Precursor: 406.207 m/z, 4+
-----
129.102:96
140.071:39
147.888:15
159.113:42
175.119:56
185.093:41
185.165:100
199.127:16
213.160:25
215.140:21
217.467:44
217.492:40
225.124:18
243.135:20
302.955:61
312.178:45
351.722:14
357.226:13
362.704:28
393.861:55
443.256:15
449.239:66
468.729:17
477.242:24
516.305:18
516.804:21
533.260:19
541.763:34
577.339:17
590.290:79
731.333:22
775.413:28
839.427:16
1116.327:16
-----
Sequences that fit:
1. VIETPENDFKHHR (0.99)
PTMs: none
Theoretical neutral mass: 1620.8009 Da
Matched intensity: 54%
Bond coverage: 10 of 12
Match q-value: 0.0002
Protein: Nuclear speckle splicing regulatory protein 1 (NSRP1, Q9H0G5)
Measured neutral mass: 1620.799 Da
Order not fixed by the main ion series: V1-I2, E3-T4
Annotation:
175.119  y1
185.165  a2
213.160  b2
215.140  int(IE-CO)
225.124  y3++
243.135  int(IE)
312.178  y2
362.704  y5++
393.861  y9+++
443.256  b4
449.239  y3
468.729  y7-NH3++
477.242  y7++
541.763  y8++
577.339  y4
590.290  y9++
839.427  y6

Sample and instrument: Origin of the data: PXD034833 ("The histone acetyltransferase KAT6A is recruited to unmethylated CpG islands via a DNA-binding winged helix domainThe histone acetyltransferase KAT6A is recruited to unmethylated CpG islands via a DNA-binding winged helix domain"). Taxonomy: Homo sapiens. Affinity purification–mass spectrometry to identify interaction partners of the histone acetyltransferase KAT6A. FLAG-HA-tagged wild-type KAT6A, a winged helix WH1 KQ-AA DNA-binding mutant and a FLAG-HA-GFP control were stably expressed in HEK293 cells and immunoprecipitated, in biological triplicates. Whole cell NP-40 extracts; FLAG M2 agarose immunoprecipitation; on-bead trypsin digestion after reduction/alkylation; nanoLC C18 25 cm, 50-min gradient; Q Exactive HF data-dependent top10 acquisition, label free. Sample conditions: strain: HEK293; material: cells; extract: FLAG immunoprecipitation. Digestion was done with trypsin. How were the spectra acquired? On Q Exactive HF, using HCD.